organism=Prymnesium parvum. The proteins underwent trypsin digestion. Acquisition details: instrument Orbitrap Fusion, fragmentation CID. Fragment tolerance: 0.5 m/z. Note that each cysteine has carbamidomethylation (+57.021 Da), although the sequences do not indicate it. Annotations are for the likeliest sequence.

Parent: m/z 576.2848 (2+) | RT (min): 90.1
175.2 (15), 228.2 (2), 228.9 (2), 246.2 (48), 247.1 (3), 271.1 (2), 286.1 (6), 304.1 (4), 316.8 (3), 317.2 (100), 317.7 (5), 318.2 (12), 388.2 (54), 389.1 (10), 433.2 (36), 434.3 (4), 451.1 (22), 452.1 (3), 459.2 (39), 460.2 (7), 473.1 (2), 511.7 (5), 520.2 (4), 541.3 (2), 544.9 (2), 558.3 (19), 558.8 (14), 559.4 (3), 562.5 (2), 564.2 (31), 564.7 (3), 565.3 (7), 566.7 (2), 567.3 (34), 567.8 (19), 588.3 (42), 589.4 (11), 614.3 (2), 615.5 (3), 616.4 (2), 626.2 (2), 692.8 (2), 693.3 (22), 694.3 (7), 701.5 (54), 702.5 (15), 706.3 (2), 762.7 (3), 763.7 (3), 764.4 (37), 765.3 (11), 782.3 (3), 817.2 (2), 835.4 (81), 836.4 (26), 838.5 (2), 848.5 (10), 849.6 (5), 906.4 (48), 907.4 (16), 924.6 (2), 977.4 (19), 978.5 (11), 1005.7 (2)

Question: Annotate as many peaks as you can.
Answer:
- 317.2: y3
- 835.4: b8
- 388.2: y4
- 701.5: y7
- 246.2: y2
- 906.4: b9
- 588.3: y6
- 459.2: y5
- 764.4: b7
- 433.2: b4-H2O
- 567.3: p-H2O++
- 564.2: b5
- 836.4: b8 M+1
- 693.3: b6
- 451.1: b4
- 977.4: b10
- 907.4: b9 M+1
- 175.2: y1
- 702.5: y7 M+1
- 589.4: y6 M+1
- 765.3: b7 M+1
- 978.5: b10 M+1
- 848.5: y8
- 389.1: y4 M+1
- 694.3: b6 M+1
- 460.2: y5 M+1
- 286.1: b3-H2O
- 849.6: y8 M+1
- 511.7: y10++
- 434.3: b4-H2O M+1
- 304.1: b3
- 452.1: b4 M+1
- 228.2: y2-H2O

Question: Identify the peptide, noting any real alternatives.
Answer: [+42.0106]-SSSFLEAAAAR
Certainty: 0.99

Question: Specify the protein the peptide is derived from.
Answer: Rab-GAP TBC domain-containing protein (AB1Y20_005406, A0AB34J659), residues 2 to 12.

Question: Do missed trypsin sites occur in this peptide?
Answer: None present.

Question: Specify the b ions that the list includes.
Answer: b3, b4, b5, b6, b7, b8, b9 and b10.

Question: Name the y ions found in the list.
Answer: y1, y2, y3, y4, y5, y6, y7, y8 and y10.